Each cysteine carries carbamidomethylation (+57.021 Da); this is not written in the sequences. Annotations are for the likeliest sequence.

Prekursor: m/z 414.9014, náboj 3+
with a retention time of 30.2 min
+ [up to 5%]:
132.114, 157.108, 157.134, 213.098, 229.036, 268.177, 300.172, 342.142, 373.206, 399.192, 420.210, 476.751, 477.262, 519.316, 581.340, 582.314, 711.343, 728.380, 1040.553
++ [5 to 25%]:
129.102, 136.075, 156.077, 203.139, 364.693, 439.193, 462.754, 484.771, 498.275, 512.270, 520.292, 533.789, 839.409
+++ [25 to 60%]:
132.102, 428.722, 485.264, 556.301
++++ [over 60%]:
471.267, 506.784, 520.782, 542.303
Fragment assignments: 520.782 is b9++; 556.301 is b10++; 428.722 is b7++; 132.102 is y1; 485.264 is b8++; 203.139 is y2; 364.693 is b6++; 839.409 is b7-NH3; 512.270 is b9-NH3++; 420.210 is b7-NH3++; 476.751 is b8-NH3++; 728.380 is b6; 300.172 is b5++; 1040.553 is b9; 582.314 is b5-NH3
Possible peptides:
1) RAQSREQLAAL (very strong)
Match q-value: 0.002; Stretches of unproven order: R1-R5

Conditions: The sample derives from Homo sapiens. Sample details: material: frontal cortex; clinical group: Alzheimer's disease. Digestion of the proteins employed Lys-N. Instrument: Orbitrap Eclipse, HCD.